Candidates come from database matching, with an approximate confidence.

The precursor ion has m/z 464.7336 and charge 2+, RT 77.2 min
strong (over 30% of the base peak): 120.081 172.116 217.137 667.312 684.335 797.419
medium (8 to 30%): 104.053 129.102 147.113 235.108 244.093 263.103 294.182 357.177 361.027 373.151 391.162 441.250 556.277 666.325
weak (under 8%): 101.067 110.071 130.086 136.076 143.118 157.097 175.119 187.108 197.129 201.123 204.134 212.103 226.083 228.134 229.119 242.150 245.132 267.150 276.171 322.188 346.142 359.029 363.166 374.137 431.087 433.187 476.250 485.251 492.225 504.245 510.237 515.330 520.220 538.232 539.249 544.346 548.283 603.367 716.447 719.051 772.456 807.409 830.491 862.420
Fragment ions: 104.05 is imm M, 120.08 is imm F, 129.10 is y1-18, 130.09 is y1-17, 147.11 is y1, 217.14 is a2, 235.11 is int. DF-28, 242.15 is int. IQ, 244.09 is int. QD, 245.13 is b2, 263.10 is int. DF, 276.17 is y2-18, 294.18 is y2, 357.18 is int. IQD, 391.16 is int. QDF, 441.25 is y3, 504.25 is int. IQDF, 538.23 is int. QDFF, 539.25 is y4-17, 556.28 is y4, 666.33 is y5-18, 667.31 is y5-17, 684.34 is y5, 797.42 is y6
Putative peptide: MIQDFFK, high, 99%
Chemical formula: C44H65N9O11S
Explained intensity: 71%
Order not fixed by the main ion series: none

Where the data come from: Proteins were cut into peptides with trypsin. Analysis was carried out on Orbitrap Fusion Lumos.